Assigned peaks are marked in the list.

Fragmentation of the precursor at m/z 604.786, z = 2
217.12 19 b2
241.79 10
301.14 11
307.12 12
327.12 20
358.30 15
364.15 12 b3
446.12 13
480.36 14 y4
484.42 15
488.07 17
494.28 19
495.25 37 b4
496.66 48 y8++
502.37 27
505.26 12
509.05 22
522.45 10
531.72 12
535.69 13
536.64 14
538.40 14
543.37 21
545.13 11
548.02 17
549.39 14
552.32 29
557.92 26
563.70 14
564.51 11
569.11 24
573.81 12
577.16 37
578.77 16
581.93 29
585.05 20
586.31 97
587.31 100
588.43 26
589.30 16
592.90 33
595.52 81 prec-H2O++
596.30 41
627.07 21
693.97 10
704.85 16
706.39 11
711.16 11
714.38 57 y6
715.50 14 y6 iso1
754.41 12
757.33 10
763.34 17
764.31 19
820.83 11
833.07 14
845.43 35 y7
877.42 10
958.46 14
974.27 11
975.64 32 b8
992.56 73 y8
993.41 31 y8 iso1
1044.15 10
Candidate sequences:
1. DTFMSFFVSK [very high, 99%]
Mods: none | Theoretical neutral mass: 1207.5583 Da | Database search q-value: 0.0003 | Protein: Alanine--tRNA ligase (KP509_17G026800, A0A8T2SWV6) | Location: 22-31 | Species: Ceratopteris richardii | Observed mass: 1207.557 Da | Stretches of unproven order: D1-T2, S5-F6, F7-V8, S9-K10

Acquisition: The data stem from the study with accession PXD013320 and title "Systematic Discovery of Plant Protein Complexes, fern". The sample under study is from Ceratopteris richardii. Peptides were produced with trypsin as the protease. What were the spectra measured on? Orbitrap Fusion. Fragments were measured at unit resolution, so match them within 0.5 m/z.